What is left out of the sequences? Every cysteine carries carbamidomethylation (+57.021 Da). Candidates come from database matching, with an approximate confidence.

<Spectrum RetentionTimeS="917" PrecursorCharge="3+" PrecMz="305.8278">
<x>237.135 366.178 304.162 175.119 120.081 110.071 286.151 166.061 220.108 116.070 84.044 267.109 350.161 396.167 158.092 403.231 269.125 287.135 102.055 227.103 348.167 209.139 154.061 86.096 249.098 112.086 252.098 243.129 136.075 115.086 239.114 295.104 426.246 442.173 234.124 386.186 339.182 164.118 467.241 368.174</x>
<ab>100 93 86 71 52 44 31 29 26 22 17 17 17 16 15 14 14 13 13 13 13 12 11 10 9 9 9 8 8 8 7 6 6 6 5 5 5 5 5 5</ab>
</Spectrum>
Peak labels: {"y1 +R": 175.119, "y2 +E": 304.162, "y3 +V": 403.231, "b2 +VH": 237.135, "b3 +E": 366.178, "y1-NH3": 158.092, "y2-H2O": 286.151, "y2-NH3": 287.135, "b3-H2O": 348.167, "a2": 209.139, "int(HE-CO)": 239.114, "int(HE-H2O)": 249.098, "int(HE)": 267.109, "imm. E-H2O": 84.044, "imm. E": 102.055, "imm. H": 110.071, "imm. R-NH3": 112.086, "imm. F": 120.081}
Match: VHEFVER (99%)
Calculated monoisotopic mass: 914.4610 Da
Error: +0.6 ppm
Bonds covered: 5 of 6
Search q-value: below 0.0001
Organism: Toxoplasma gondii
Neutral mass: 914.462 Da
Residues whose order the peaks leave open: V1-H2

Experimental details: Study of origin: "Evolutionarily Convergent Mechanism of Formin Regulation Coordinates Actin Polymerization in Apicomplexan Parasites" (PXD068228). The analysed material came from Toxoplasma gondii ME49. Conditions of this sample: strain: ME49; extract: in-gel tryptic digest. Digested with trypsin. The instrument in this experiment was Orbitrap Eclipse.